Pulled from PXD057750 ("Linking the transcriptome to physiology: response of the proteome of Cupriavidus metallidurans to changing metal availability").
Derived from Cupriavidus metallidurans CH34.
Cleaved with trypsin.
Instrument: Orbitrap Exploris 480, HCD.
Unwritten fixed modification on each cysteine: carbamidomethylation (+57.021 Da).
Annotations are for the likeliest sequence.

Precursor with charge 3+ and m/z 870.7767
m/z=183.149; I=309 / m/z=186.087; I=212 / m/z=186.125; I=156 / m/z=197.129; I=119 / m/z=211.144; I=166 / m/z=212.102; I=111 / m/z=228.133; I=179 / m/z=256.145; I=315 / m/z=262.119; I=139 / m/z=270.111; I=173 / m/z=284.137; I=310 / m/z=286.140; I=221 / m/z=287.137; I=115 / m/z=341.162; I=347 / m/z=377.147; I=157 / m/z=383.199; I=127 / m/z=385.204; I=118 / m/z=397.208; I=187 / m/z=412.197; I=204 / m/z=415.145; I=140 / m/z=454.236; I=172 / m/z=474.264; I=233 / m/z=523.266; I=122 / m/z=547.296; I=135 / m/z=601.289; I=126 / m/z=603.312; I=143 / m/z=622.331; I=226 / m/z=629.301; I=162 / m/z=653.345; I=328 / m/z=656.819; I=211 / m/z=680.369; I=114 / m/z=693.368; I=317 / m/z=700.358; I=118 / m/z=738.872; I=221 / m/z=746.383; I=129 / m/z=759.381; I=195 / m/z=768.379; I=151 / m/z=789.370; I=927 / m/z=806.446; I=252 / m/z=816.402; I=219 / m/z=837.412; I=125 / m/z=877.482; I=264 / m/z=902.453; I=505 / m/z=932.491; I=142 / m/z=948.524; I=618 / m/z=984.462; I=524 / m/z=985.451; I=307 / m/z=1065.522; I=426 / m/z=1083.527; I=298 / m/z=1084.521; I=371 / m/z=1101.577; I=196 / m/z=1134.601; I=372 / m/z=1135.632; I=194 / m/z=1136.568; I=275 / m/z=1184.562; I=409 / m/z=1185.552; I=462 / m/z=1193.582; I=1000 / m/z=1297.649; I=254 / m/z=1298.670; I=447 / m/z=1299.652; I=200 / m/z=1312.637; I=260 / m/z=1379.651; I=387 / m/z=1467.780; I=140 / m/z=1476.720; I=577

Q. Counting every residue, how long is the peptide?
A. Peptide length = 24 residues.

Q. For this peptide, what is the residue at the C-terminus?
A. Arginine, i.e. R.

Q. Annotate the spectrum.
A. 474.264: y4, 603.312: y5, 789.370: y7, 902.453: y8, 1065.522: y9, 1136.568: y10, 1193.582: y11, 1379.651: y12, 1476.720: y13, 738.872: y13(2+), 523.266: b5, 622.331: b6, 693.368: b7, 806.446: b8, 877.482: b9, 948.524: b10, 1134.601: b11, 287.137: y2-17, 700.358: b13-18(2+), 256.145: internal WP-28, 284.137: internal WP, 341.162: internal PWG, 412.197: internal PWGA

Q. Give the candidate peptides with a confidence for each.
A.
1. GNTIHVAIAAWPWGAYLGEEGLER - 0.99

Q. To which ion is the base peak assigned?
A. You are looking at y11 at m/z 1193.582, which corresponds to the last 11 residues (GAYLGEEGLER), charge 1+.